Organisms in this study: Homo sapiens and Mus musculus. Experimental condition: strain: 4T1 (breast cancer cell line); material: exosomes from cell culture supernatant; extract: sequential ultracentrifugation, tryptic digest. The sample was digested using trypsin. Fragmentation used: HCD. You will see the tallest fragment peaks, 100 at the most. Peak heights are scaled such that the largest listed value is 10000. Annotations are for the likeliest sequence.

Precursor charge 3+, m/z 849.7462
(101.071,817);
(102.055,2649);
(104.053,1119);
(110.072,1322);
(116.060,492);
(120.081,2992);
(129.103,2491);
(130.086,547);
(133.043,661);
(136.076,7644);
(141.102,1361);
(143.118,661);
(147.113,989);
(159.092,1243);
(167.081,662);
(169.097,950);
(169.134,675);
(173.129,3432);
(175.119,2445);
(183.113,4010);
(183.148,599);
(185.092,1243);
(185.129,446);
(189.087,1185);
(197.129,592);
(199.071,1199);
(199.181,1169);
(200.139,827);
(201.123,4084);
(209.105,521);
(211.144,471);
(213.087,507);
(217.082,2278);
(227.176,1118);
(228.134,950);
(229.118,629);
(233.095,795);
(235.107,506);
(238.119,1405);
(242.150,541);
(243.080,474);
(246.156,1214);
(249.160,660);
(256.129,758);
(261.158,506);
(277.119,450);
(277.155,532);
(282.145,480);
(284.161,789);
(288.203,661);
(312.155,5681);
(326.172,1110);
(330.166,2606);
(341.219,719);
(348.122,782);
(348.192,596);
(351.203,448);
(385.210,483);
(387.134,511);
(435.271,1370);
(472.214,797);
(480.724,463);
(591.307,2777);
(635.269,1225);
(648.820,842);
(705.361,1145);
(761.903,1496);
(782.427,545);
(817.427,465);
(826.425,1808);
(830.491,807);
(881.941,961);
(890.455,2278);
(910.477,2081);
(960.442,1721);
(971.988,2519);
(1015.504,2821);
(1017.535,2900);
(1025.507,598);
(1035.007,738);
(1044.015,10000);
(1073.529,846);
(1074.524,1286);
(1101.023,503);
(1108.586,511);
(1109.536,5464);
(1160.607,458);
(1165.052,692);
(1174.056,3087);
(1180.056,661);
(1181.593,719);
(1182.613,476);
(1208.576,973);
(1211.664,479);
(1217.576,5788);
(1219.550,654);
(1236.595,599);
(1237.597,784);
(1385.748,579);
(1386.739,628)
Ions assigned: 175.119 = y1, 288.203 = y2, 435.271 = y3, 782.427 = y6, 910.477 = y8, 1025.507 = y9, 591.307 = y10 2+, 648.820 = y11 2+, 705.361 = y12 2+, 761.903 = y13 2+, 826.425 = y14 2+, 890.455 = y15 2+, 971.988 = y16 2+, 1015.504 = y17 2+, 1044.015 = y18 2+, 1109.536 = y19 2+, 1174.056 = y20 2+, 1217.576 = y21 2+, 201.123 = b2, 330.166 = b3, 817.427 = y14-H2O 2+, 881.941 = y15-NH3 2+, 1035.007 = y18-H2O 2+, 1101.023 = y19-NH3 2+, 1165.052 = y20-H2O 2+, 1208.576 = y21-H2O 2+, 183.113 = b2-H2O, 312.155 = b3-H2O, 173.129 = a2, 189.087 = internal SE-CO, 199.071 = internal SE-H2O, 199.181 = internal LL-CO, 217.082 = internal SE, 227.176 = internal LL, 229.118 = internal LD, 261.158 = internal FL, 277.119 = internal EF, 348.122 = internal SEM, 101.071 = immonium Q, 102.055 = immonium E, 104.053 = immonium M, 120.081 = immonium F, 136.076 = immonium Y
ID: ISEMGSYQELLDRDGAFAEFLR
Certainty: 99%
PTMs: none
Precursor mass error: +2.2 ppm
Protein match: Multidrug resistance-associated protein 1 (Abcc1, O35379)
Location: 846-867